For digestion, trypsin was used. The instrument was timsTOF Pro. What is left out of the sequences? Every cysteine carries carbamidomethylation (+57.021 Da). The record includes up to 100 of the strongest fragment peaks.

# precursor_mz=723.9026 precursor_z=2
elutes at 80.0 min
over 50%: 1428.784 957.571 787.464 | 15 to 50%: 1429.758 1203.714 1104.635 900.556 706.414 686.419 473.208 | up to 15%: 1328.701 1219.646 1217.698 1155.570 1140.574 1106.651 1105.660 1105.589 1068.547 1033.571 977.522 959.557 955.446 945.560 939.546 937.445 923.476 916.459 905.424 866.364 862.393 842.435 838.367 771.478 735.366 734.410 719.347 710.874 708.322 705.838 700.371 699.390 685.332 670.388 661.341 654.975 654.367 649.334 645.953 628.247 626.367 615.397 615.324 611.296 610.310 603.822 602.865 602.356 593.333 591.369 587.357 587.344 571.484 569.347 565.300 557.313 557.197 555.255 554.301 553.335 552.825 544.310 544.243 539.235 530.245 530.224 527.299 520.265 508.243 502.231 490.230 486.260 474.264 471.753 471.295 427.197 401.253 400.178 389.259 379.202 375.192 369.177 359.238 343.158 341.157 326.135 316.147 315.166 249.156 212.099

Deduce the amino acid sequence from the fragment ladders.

In neutral form, the 2+ precursor at m/z 723.9026 has a mass of 1445.791 Da.

The y ions, taken from the C-terminus, build up from water plus a proton (19.018):
y 359.238: +340.220 = a stretch that the mass alone does not identify
y 474.264: +115.026 = D
y 587.357: +113.093 = L/I
y 686.419: +99.062 = V
y 787.464: +101.045 = T
y 900.556: +113.092 = L/I
y 957.571: +57.015 = G
y 1104.635: +147.064 = F
y 1203.714: +99.079 = V
Interval from the last y ion to the full peptide (MH+): 243.08 = perhaps D + Q, or E + N, or G + W (order unknown)

b ladder, starting at 1.007 for a proton, read from the N-terminus:
b 343.158: +342.151 = a stretch that the mass alone does not identify
b 490.230: +147.072 = F

Together the steps give {243.08}VFGLTVLD{340.220}, with each open stretch written as its mass. L stands for leucine or isoleucine, which have the same mass.

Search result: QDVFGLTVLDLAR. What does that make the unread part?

243.08: QD, 243.086 by calculation
340.220: LAR, 340.222 by calculation
Calculated mass 1445.788 Da; observed 1445.791 Da.

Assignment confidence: 0.99
Matched peaks: y3 = 359.238, y4 = 474.264, y5 = 587.357, y6 = 686.419, y7 = 787.464, y8 = 900.556, y9 = 957.571, y10 = 1104.635, y10^2+ = 552.825, y11 = 1203.714, y11^2+ = 602.356, b3 = 343.158, b4 = 490.230, y5-18 = 569.347, y9-18 = 939.546, y10-17^2+ = 544.310, b3-17 = 326.135, b4-17 = 473.208, b5-17 = 530.224, b8-18 = 842.435, a3 = 315.166